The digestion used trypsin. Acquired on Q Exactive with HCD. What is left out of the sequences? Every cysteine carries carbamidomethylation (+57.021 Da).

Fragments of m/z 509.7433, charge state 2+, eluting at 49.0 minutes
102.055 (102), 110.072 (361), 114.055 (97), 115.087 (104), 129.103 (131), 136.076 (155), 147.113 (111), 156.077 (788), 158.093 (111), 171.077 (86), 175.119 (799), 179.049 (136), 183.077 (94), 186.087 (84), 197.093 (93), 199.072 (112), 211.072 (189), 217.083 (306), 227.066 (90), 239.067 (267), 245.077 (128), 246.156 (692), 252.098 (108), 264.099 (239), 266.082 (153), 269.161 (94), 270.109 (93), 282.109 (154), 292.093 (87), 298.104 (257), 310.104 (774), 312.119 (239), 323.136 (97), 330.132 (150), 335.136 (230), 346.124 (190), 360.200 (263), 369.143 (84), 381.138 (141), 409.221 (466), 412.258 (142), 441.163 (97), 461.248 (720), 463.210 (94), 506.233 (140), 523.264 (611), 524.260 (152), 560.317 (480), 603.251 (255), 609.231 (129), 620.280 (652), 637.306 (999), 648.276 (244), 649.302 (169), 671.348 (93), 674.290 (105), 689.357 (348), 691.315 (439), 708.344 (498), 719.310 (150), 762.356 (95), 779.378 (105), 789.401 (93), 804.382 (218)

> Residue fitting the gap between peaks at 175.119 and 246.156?
The peaks are 71.037 apart, matching alanine (A) with residue mass 71.037.

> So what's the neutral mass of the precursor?
Taking the proton mass 1.00728 off the m/z and then multiplying by 2 gives 1017.472 Da.

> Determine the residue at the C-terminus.
The residue is arginine (R).

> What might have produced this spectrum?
{"[+42.0106]-ATDEVTGGAR": "99%"}

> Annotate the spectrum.
175.119 -> y1, 246.156 -> y2, 360.200 -> y4, 461.248 -> y5, 560.317 -> y6, 689.357 -> y7, 804.382 -> y8, 114.055 -> b1, 330.132 -> b3, 158.093 -> y1-17, 671.348 -> y7-18, 197.093 -> b2-18, 312.119 -> b3-18, 441.163 -> b4-18, 186.087 -> internal-GGA, 346.124 -> internal-TDE, 102.055 -> E immonium

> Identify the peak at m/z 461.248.
The annotation at m/z 461.248 is y5, which stands for the last 5 residues (TGGAR), charge 1+.

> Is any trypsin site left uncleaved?
No site was missed.